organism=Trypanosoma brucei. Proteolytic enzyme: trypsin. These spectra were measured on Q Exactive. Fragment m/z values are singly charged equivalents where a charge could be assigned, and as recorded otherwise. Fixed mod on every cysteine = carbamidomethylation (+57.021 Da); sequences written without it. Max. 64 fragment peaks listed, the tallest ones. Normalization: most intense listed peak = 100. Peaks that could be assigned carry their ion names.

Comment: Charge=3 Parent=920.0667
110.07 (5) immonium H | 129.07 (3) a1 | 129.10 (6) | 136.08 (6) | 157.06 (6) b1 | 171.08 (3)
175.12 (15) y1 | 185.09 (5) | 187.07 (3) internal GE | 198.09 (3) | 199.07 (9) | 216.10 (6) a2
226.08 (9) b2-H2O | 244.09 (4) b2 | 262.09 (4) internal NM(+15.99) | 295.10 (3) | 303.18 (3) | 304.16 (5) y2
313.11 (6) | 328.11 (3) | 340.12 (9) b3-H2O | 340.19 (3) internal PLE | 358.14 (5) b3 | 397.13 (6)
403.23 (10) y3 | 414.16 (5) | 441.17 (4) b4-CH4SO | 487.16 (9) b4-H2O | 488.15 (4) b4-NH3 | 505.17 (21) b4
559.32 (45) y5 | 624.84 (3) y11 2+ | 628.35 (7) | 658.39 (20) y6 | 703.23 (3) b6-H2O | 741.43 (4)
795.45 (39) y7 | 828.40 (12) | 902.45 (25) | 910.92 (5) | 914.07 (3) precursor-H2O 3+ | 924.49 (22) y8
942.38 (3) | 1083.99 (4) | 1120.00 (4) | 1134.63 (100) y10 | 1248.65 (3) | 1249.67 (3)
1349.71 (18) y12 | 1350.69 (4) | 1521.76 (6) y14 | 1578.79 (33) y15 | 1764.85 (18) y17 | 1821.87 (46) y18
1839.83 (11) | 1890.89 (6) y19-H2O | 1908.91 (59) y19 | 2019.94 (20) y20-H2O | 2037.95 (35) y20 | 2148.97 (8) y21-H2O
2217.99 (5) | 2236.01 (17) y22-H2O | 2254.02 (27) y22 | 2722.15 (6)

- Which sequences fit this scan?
  (+27.99)-QSNM(+15.99)SEESGGEGGDTNPLEHVGVVER (0.85)

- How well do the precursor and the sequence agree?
  The calculated value is m/z 920.0667, and the resulting error is 0.0 ppm.

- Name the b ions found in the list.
  b1, b2, b3 and b4.

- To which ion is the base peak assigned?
  The peak at m/z 1134.63 is y10: the last 10 residues (PLEHVGVVER), charge 1+.

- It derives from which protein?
  Sodium stibogluconate resistance protein (Tb07.27E10.660, Q57ZF5), residues 168 to 193.